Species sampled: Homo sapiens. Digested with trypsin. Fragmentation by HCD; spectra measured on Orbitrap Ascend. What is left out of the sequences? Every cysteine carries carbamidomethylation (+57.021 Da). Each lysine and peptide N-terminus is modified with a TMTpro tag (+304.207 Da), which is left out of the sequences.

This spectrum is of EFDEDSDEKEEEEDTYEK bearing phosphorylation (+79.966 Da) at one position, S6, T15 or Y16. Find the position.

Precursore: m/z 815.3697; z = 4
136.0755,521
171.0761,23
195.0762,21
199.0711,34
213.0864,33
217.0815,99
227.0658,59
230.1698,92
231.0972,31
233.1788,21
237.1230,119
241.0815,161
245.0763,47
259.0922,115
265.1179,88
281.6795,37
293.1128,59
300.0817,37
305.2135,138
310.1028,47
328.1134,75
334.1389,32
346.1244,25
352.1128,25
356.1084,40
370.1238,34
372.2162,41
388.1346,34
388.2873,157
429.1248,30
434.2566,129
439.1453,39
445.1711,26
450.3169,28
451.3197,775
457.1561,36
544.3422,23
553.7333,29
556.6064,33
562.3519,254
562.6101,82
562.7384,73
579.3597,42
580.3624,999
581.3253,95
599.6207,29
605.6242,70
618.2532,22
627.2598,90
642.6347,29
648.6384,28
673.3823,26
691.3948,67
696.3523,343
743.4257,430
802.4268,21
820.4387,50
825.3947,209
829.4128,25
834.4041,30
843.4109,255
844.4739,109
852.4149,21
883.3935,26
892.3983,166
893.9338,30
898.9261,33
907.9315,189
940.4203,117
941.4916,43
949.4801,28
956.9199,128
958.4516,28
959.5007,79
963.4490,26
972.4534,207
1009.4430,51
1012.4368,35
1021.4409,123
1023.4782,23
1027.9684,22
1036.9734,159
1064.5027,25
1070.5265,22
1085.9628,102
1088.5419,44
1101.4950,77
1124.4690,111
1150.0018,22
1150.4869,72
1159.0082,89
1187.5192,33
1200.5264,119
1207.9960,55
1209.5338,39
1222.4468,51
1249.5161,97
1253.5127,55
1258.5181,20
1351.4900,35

The signal assigned to y4 at 844.4739, b9++ at 892.3983 and b10++ at 956.9199 is compatible with S6 and not with T15. The ion evidence from y3 at 743.4257, b9++ at 892.3983 and b10++ at 956.9199 matches a modified S6 and not a modification on Y16. S6 is the modified position, so the peptide reads EFDEDS[Phospho]DEKEEEEDTYEK.

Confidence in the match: 99%
Peak assignments:
136.0755 → Y immonium
199.0711 → internal DT-H2O
217.0815 → internal DT
227.0658 → internal DE-H2O
231.0972 → internal EE-CO
237.1230 → internal TY-CO
241.0815 → internal EE-H2O
245.0763 → internal DE
259.0922 → internal EE
265.1179 → internal TY
281.6795 → y2-H2O++
293.1128 → internal YE
305.2135 → cleaved tag
328.1134 → internal EDT-H2O
346.1244 → internal EDT
370.1238 → internal EEE-H2O
372.2162 → y3++
388.1346 → internal EEE
434.2566 → b1
451.3197 → y1
562.3519 → y2-H2O
580.3624 → y2
581.3253 → b2
673.3823 → internal EKE-H2O
691.3948 → internal EKE
696.3523 → b3
743.4257 → y3
820.4387 → internal EKEE
825.3947 → b4
843.4109 → b9-H3PO4++
844.4739 → y4
883.3935 → b9-H2O++
892.3983 → b9++
907.9315 → b10-H3PO4++
940.4203 → b5
941.4916 → y5-H2O
956.9199 → b10++
959.5007 → y5
972.4534 → b11-H3PO4++
1009.4430 → b6-H3PO4
1012.4368 → b11-H2O++
1021.4409 → b11++
1036.9734 → b12-H3PO4++
1070.5265 → y6-H2O
1085.9628 → b12++
1088.5419 → y6
1101.4950 → b13-H3PO4++
1124.4690 → b7-H3PO4
1150.4869 → b13++
1159.0082 → b14-H3PO4++
1207.9960 → b14++
1209.5338 → b15-H3PO4++
1222.4468 → b7
1249.5161 → b15-H2O++
1253.5127 → b8-H3PO4
1258.5181 → b15++
1351.4900 → b8